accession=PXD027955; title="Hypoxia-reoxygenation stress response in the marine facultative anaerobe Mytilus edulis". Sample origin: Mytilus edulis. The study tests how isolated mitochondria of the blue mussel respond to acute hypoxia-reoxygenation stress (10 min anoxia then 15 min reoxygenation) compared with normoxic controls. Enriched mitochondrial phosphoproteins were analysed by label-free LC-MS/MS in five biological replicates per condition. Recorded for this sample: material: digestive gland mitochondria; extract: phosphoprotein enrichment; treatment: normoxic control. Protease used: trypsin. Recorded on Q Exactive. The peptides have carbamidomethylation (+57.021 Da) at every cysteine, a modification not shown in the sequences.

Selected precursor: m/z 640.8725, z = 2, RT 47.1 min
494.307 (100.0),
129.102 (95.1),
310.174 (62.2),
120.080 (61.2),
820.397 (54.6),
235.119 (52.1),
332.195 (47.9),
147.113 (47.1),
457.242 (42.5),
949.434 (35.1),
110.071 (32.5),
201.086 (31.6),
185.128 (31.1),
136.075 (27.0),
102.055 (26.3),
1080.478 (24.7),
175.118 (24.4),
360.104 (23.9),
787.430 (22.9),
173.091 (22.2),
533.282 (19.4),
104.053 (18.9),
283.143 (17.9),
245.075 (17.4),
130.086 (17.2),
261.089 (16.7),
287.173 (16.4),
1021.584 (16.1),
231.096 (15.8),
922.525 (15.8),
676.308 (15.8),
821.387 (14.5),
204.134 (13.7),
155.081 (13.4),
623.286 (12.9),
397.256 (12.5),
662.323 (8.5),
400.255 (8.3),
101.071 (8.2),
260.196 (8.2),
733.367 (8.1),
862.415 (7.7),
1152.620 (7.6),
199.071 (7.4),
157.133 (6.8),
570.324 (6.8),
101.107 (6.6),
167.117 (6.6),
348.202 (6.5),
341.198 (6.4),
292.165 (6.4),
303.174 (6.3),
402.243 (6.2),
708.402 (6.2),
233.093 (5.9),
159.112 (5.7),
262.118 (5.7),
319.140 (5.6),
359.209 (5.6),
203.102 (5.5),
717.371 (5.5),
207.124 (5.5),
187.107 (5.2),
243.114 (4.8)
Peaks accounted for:
- y1, 147.113
- y2, 260.196
- y3, 397.256
- y4, 494.307
- y6, 708.402
- y8, 922.525
- y9, 1021.584
- b3, 359.209
- b5 2+, 287.173
- b7, 787.430
- y1-H2O, 129.102
- y1-NH3, 130.086
- y7-H2O 2+, 402.243
- b2-NH3, 243.114
- b3-H2O, 341.198
- a1, 101.107
- PHL internal, 348.202
- Imm-M, 104.053
- Imm-H, 110.071
Call: KMVTIVDPHLK, probability 99%
Modifications: none | Chemical formula: C58H101N15O15S | Calculated monoisotopic mass: 1279.7322 Da | Precursor error: -1.4 ppm | Species: Mytilus edulis | Measured neutral mass: 1279.730 Da